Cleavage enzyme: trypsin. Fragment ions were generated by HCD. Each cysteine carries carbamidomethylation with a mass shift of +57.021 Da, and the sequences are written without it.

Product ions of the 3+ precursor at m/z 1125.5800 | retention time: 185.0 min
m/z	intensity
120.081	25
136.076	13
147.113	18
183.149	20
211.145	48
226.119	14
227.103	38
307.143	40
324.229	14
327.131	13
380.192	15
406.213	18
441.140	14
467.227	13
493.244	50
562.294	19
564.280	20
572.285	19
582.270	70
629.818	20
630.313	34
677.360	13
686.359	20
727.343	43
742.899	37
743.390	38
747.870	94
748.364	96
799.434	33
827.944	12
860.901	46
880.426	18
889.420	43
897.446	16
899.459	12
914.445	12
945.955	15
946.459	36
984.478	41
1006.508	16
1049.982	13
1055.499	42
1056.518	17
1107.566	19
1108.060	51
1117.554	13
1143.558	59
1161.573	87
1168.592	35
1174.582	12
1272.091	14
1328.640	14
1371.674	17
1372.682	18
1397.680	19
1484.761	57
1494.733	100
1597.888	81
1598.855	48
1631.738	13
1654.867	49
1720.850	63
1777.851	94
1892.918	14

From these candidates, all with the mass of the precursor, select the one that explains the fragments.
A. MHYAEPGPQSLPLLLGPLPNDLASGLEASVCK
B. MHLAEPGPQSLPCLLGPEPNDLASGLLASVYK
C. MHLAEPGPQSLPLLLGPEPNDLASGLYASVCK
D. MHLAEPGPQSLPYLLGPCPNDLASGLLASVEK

Option C, MHLAEPGPQSLPLLLGPEPNDLASGLYASVCK. b and y ions with a match: 5 for A, 5 for B, 28 for C and 5 for D.

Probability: 99%
Interpreted peaks: 136.08 is imm(Y) | 147.11 is y1 | 183.15 is LP-CO internal | 211.15 is LP internal | 226.12 is PQ internal | 227.10 is EP internal | 307.14 is y2 | 324.23 is LPL internal | 327.13 is PND internal | 380.19 is PGPQ internal | 406.21 is y3 | 467.23 is PGPQS internal | 493.24 is y4 | 564.28 is y5 | 572.29 is b11-H2O++ | 582.27 is b5 | 629.82 is b12++ | 677.36 is b13-H2O++ | 686.36 is b13++ | 727.34 is y6 | 742.90 is b14++ | 747.87 is y14++ | 799.43 is b15++ | 827.94 is b16++ | 860.90 is y16++ | 880.43 is y8-NH3 | 889.42 is y17++ | 897.45 is y8 | 945.96 is y18++ | 984.48 is y9 | 1055.50 is y10 | 1107.57 is y21++ | 1143.56 is b11-H2O | 1161.57 is b11 | 1168.59 is y11 | 1397.68 is y13 | 1494.73 is y14 | 1597.89 is b15 | 1654.87 is b16 | 1720.85 is y16 | 1777.85 is y17